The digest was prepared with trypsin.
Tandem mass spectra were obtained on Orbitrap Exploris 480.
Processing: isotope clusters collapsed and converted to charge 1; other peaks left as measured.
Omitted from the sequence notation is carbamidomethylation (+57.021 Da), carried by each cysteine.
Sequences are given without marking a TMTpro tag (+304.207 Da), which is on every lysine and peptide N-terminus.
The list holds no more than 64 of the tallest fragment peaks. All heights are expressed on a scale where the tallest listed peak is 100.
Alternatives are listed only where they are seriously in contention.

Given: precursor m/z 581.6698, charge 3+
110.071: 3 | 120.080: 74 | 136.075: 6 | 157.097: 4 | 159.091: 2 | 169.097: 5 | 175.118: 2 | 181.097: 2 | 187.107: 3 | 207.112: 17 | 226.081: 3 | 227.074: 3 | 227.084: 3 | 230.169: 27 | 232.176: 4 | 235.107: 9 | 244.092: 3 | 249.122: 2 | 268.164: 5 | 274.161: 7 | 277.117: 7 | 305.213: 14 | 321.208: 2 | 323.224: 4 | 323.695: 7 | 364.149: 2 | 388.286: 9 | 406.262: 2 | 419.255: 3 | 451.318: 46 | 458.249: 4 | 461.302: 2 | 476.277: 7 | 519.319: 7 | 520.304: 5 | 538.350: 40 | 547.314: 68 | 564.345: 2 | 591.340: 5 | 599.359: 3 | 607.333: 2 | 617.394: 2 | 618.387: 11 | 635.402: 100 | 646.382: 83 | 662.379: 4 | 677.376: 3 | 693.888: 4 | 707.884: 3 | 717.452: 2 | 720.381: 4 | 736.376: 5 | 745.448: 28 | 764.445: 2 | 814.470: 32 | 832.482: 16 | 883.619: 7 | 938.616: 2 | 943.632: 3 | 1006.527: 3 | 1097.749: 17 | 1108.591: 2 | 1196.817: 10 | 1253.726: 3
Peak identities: 451.32 is y1 | 538.35 is y2 | 635.40 is y3 | 764.45 is y4 | 419.26 is b1 | 476.28 is b2 | 547.31 is b3 | 646.38 is b4 | 745.45 is b5 | 832.48 is b6 | 1108.59 is b8 | 617.39 is y3-H2O | 814.47 is b6-H2O | 519.32 is a3 | 618.39 is a4 | 717.45 is a5 | 169.10 is internal-VS-H2O | 187.11 is internal-VS | 207.11 is internal-SF-CO | 235.11 is internal-SF | 249.12 is internal-FE-CO | 277.12 is internal-FE | 364.15 is internal-SFE | 120.08 is F immonium | 305.21 is tag ion
Putative peptide: NGAVVSFEPSK (confidence 99%)
Modifications: only the fixed ones; Chemical formula: C66[13C]14H129N15[15N]4O23; Monoisotopic mass: 1741.9860 Da; Mass error: +0.9 ppm; Share of listed intensity explained: 75%; Order not fixed by the main ion series: none